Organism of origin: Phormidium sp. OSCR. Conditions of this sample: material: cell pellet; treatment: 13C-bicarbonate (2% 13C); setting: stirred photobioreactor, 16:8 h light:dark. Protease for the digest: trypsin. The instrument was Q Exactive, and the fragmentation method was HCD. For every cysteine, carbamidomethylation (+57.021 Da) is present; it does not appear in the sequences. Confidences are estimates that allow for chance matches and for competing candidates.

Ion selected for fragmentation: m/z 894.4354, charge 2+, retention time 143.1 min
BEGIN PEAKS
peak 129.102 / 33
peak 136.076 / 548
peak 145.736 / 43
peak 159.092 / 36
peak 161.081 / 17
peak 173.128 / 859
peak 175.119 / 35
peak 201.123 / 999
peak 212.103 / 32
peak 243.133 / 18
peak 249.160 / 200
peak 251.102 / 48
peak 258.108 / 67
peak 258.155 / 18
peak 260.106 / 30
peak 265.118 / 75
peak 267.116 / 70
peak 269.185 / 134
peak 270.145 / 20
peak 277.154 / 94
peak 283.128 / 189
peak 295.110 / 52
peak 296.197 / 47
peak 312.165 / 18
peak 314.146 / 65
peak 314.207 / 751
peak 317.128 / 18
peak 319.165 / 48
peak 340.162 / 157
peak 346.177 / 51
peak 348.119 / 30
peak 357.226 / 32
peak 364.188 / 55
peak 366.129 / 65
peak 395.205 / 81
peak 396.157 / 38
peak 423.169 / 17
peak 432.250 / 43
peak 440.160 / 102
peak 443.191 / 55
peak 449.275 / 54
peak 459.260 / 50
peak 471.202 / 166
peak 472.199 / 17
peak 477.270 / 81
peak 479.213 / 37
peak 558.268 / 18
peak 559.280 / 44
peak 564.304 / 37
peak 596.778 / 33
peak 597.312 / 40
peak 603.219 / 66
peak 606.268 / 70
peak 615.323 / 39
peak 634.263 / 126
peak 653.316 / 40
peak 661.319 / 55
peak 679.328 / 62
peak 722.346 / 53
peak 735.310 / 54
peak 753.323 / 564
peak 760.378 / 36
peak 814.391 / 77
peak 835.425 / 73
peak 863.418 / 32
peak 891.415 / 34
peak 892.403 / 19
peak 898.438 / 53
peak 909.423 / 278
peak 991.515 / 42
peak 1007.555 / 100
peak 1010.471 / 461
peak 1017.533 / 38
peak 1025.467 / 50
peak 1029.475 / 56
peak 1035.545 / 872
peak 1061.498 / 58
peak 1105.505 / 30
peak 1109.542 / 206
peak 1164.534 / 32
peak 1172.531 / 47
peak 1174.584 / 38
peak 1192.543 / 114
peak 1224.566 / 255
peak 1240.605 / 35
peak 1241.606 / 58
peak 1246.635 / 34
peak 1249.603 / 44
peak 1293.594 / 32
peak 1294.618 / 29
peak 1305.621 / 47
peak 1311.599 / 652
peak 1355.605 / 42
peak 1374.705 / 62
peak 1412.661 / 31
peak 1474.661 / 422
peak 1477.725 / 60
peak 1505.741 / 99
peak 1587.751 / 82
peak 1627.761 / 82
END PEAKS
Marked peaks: {"283.128": "y2 +YT", "1109.542": "y10", "1224.566": "y11 +D", "1311.599": "y12 +S", "1474.661": "y13 +Y", "1587.751": "y14 +L", "201.123": "b2 +SL", "314.207": "b3 +L", "477.270": "b4 +Y", "564.304": "b5 +S", "679.328": "b6 +D", "1374.705": "b13", "1505.741": "b14 +M", "265.118": "y2-H2O", "396.157": "y3-H2O", "1293.594": "y12-H2O", "296.197": "b3-H2O", "459.260": "b4-H2O", "661.319": "b6-H2O", "173.128": "a2", "449.275": "a4", "212.103": "internal PGG", "249.160": "internal LY-CO", "251.102": "internal YS", "258.155": "internal TR", "267.116": "internal MY-CO", "277.154": "internal LY", "295.110": "internal MY", "346.177": "internal LYS-H2O", "348.119": "internal YSD-H2O", "364.188": "internal LYS", "366.129": "internal YSD", "479.213": "internal LYSD", "136.076": "immonium Y"}
Sequences that fit:
* SLLYSDITRPGGNMYT [highly likely, 90%]
Modified residues: none
Elemental formula: C78H122N20O26S
Calculated mass: 1786.8560 Da
Explained intensity: 54%
From protein: Allophycocyanin subunit beta (NIES30_01780, A0A1U7JAP1)
Residues: 59-74
Neutral mass: 1786.856 Da
Peptide ends: one end was not made by the enzyme
Order not fixed by the main ion series: S1-L2, I7-N13, Y15-T16